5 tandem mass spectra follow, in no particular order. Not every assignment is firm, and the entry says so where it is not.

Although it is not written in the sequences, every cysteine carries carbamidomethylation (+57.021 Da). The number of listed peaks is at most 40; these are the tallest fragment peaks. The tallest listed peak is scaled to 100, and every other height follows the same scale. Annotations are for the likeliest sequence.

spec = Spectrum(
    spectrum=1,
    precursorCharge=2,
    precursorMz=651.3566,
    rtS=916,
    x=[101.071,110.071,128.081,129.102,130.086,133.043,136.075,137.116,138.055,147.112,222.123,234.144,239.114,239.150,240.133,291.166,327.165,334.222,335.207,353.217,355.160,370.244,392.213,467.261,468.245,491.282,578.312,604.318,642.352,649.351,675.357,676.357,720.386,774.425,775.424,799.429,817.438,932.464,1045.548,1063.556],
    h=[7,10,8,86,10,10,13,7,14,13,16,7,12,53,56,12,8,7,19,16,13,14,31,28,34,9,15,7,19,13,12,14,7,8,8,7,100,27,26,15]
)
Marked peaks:
mz,ion
147.112,y1
234.144,y2
291.166,y3
392.213,y4
491.282,y5
578.312,y6
649.351,y7
720.386,y8
817.438,y9
932.464,y10
1045.548,y11
370.244,b3
129.102,y1-H2O
130.086,y1-NH3
799.429,y9-H2O
239.150,b2-H2O
240.133,b2-NH3
353.217,b3-NH3
467.261,b4-H2O
468.245,b4-NH3
101.071,a1
642.352,precursor-H2O²⁺
327.165,internal-PAAS
355.160,internal-DPAA
Proposed sequence: QKLDPAASVTGSK [99%]

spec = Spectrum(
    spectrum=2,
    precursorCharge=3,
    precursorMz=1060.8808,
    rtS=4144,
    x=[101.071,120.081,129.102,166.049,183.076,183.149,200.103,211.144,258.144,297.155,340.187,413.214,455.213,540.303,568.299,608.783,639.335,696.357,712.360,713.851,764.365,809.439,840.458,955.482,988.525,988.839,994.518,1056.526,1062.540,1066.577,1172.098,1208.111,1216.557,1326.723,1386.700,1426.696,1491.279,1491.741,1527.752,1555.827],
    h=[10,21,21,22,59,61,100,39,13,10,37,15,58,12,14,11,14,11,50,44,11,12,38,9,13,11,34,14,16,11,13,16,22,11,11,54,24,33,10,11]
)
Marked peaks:
mz,ion
413.214,y3
712.360,y6
840.458,y7
955.482,y8
1056.526,y9
1216.557,y10
608.783,y10²⁺
1426.696,y12
713.851,y12²⁺
1527.752,y13
1172.098,y20²⁺
994.518,y26³⁺
200.103,b2
297.155,b3
129.102,y1-H2O
258.144,y2-H2O
183.076,b2-NH3
183.149,internal-PL-CO
211.144,internal-PL
340.187,internal-PLE
455.213,internal-PLED
568.299,internal-PLEDL
639.335,internal-PLEDLA
101.071,Imm-Q
120.081,Imm-F
Proposed sequence: AQPLEDLAGLKELFQTPICTDKPTTHEK [90%]

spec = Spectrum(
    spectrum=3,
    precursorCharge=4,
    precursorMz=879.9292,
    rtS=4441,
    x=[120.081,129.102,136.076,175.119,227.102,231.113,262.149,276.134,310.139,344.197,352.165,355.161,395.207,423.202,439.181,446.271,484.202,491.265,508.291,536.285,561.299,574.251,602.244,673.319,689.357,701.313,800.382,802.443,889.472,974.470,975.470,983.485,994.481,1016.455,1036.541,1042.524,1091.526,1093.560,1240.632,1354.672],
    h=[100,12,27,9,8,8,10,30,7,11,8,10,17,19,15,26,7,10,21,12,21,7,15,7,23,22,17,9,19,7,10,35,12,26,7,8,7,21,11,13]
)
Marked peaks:
mz,ion
175.119,y1
262.149,y2
446.271,y4
561.299,y5
689.357,y6
802.443,y7
889.472,y8
1036.541,y9
1093.560,y10
1240.632,y11
1354.672,y12
983.485,y17²⁺
1091.526,y19²⁺
994.481,y26³⁺
276.134,b3
423.202,b4
536.285,b5
395.207,a4
508.291,a5
227.102,internal-PE
310.139,internal-PPD
352.165,internal-GFF
355.161,internal-PEQ
439.181,internal-PPDE
484.202,internal-PEQE
602.244,internal-PPDEY
701.313,internal-PPDEYV
120.081,Imm-F
136.076,Imm-Y
Proposed sequence: AGFFLPPDEYVVTDPEQEKNFGFSLQDALSR [99%]

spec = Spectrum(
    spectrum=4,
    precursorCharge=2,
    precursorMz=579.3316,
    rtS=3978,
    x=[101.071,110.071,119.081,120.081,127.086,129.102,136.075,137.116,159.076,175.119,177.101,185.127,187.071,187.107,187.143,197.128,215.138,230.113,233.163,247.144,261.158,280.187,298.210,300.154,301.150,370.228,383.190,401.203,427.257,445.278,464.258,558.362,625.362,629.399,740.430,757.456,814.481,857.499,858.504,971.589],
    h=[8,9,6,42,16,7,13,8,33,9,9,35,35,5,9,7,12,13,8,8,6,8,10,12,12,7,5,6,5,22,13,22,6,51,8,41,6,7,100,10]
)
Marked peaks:
mz,ion
445.278,y4
558.362,y5
629.399,y6
857.499,y8
230.113,b2
301.150,b3
129.102,y1-H2O
101.071,a1
300.154,internal-AEV
401.203,internal-TAEV
Proposed sequence: QTAEVALANLK [70%]

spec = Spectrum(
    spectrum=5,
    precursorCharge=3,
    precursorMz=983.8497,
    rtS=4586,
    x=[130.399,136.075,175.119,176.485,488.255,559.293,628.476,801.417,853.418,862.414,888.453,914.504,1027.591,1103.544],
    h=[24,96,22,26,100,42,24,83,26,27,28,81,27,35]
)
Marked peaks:
mz,ion
175.119,y1
488.255,y5
559.293,y6
801.417,y8
914.504,y9
1027.591,y10
862.414,b9
1103.544,b12
136.075,Imm-Y
Proposed sequence: VGAGAPVYM[+15.9949]AAVLEYLTAEILELAGNAAR [90%]

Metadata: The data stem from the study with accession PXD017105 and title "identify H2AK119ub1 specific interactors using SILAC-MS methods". Sample organism: Homo sapiens. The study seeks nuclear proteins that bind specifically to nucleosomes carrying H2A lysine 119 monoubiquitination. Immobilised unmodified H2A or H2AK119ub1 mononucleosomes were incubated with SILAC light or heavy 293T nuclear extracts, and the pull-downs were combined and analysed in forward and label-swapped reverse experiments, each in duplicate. Conditions of this sample: strain: HEK293T; material: nuclear extract pull-down; extract: mononucleosome pull-down, in-gel digest; bait: H2AK119ub1 mononucleosome and unmodified H2A mononucleosome mixed. Cleaved with trypsin. Mass spectrometer: Q Exactive. Fragmentation method: HCD.